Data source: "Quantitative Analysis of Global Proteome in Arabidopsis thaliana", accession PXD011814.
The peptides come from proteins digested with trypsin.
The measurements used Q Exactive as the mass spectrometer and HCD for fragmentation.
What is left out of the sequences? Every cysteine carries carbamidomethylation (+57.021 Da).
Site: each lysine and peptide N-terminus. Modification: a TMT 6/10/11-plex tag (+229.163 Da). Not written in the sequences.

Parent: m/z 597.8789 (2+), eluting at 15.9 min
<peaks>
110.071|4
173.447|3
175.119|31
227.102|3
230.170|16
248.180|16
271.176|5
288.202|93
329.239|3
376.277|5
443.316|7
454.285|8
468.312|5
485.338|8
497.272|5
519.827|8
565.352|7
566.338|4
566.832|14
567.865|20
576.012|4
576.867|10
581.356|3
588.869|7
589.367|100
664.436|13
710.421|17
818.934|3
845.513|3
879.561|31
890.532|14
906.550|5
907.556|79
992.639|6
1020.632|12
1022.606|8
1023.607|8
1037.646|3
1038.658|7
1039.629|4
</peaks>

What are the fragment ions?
[(589.367, "prec-17^2+"), (288.202, "y2"), (907.556, "b6"), (175.119, "y1"), (879.561, "a6"), (710.421, "y6"), (230.170, "whole tag"), (890.532, "b6-17"), (664.436, "b4-17"), (1020.632, "b7"), (485.338, "b2"), (454.285, "b6^2+"), (588.869, "prec-18^2+"), (992.639, "a7"), (271.176, "y2-17"), (468.312, "b2-17"), (497.272, "y4-17"), (227.102, "internal PE"), (329.239, "b1")]

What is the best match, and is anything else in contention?
VRPVPEIR
Probability correct: 90%

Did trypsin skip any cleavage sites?
Count: 0.

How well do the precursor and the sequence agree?
Error -1.2 ppm vs. calculated m/z 597.8796.

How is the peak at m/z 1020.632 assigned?
The peak at m/z 1020.632 comes from b7, that is, the first 7 residues (VRPVPEI), charge 1+.

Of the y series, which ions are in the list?
y1, y2 and y6.